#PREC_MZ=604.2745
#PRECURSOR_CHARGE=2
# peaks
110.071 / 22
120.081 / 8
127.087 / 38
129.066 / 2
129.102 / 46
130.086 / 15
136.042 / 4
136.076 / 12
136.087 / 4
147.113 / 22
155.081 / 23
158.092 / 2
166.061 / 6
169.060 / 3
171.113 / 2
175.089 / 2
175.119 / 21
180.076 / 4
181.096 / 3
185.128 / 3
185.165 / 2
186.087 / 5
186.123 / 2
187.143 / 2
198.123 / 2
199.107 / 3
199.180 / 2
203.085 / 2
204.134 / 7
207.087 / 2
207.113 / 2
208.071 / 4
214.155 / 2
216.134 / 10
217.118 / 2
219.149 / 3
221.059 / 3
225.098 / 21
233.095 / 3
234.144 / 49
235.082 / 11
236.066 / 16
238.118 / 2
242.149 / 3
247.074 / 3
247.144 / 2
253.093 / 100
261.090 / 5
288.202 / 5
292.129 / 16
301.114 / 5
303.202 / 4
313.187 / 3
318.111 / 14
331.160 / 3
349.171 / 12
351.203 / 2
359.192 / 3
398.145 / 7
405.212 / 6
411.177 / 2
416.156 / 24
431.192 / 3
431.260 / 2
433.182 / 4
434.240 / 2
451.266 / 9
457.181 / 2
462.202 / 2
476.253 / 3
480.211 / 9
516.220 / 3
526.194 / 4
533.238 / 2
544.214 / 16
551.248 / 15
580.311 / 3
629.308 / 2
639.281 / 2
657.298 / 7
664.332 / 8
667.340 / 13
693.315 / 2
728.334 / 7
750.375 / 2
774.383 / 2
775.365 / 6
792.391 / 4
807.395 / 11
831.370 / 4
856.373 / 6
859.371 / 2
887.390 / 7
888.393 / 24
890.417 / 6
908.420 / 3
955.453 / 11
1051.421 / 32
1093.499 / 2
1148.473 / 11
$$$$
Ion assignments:
m/z 110.071: imm H
m/z 129.102: y1-H2O
m/z 130.086: y1-NH3
m/z 136.076: imm Y
m/z 147.113: y1
m/z 175.089: AM-CO internal
m/z 185.128: IA internal
m/z 203.085: AM internal
m/z 214.155: QI-CO internal
m/z 216.134: y2-H2O
m/z 217.118: y2-NH3
m/z 225.098: a2
m/z 234.144: y2
m/z 235.082: b2-H2O
m/z 242.149: QI internal
m/z 247.074: MD internal
m/z 253.093: b2
m/z 292.129: YQ internal
m/z 313.187: QIA internal
m/z 318.111: AMD internal
m/z 331.160: y3-H2O
m/z 349.171: y3
m/z 398.145: b3-H2O
m/z 405.212: YQI internal
m/z 416.156: b3
m/z 431.192: IAMD internal
m/z 462.202: y4-H2O
m/z 476.253: YQIA internal
m/z 480.211: y4
m/z 516.220: a4
m/z 533.238: y5-H2O
m/z 544.214: b4
m/z 551.248: y5
m/z 629.308: a5
m/z 657.298: b5
m/z 664.332: y6
m/z 728.334: b6
m/z 774.383: y7-H2O
m/z 775.365: y7-NH3
m/z 792.391: y7
m/z 859.371: b7
m/z 955.453: y8
Peptide call: DHYQIAMDSK
Conf.: 99%
Mods: none
Share of listed intensity explained: 59%
Backbone bonds with an ion: 8 of 9
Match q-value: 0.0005

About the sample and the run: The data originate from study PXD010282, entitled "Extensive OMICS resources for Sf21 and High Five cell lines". The study covers Spodoptera frugiperda and Trichoplusia ni. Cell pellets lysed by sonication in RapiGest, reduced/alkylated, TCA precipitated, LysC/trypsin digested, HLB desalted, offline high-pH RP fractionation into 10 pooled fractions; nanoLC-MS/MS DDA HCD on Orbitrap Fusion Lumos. Experimental condition: strain: Sf21; material: cells; extract: tryptic peptides, high pH reversed-phase prefractionated; method: MaxQuant Andromeda peak list, HCD FTMS. Proteolytic enzyme: trypsin. Charge deconvolution was applied to those fragments whose charge was readable.